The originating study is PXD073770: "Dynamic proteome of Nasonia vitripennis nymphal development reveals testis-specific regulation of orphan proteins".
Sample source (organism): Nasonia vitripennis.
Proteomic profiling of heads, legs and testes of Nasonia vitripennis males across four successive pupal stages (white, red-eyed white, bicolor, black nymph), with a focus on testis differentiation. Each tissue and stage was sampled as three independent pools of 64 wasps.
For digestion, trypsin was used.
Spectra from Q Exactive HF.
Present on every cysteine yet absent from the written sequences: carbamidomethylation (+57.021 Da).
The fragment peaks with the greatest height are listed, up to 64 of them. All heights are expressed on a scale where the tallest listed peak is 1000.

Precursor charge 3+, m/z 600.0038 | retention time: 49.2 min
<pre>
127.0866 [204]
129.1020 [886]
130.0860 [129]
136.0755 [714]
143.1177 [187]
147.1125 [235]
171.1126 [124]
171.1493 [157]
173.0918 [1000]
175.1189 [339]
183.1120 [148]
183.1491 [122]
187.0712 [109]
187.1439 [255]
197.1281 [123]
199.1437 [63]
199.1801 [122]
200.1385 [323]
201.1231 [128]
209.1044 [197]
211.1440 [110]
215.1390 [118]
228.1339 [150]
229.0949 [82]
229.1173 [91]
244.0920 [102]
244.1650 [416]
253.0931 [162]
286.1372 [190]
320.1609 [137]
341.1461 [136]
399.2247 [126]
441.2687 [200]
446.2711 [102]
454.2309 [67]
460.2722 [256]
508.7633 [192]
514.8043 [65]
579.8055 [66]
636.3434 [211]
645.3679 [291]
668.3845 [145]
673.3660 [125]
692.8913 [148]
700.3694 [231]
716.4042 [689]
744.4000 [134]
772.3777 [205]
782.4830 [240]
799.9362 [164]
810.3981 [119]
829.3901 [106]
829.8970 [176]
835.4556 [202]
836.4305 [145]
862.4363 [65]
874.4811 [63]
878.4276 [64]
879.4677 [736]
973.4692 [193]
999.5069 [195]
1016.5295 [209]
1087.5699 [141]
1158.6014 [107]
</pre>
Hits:
- KADVILAAHYASQAALR - secure, 99%
Mods: none
Formula: C80H132N24O23
Precursor mass error: -0.1 ppm
Matched intensity: 47%
Bonds covered: 11 of 16
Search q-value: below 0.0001
Precursor neutral mass: 1796.990 Da
Assignments: 175.12 (y1), 645.37 (y6), 716.40 (y7), 879.47 (y8), 1016.53 (y9), 508.76 (y9^2+), 1087.57 (y10), 1158.60 (y11), 579.81 (y11^2+), 636.34 (y12^2+), 692.89 (y13^2+), 799.94 (y15^2+), 835.46 (y16^2+), 200.14 (b2), 782.48 (b8), 460.27 (b9^2+), 862.44 (y8-17), 999.51 (y9-17), 183.11 (b2-17), 187.07 (internal AD), 209.10 (internal AH), 286.14 (internal ADV), 399.22 (internal ADVI), 441.27 (internal DVIL), 136.08 (imm(Y))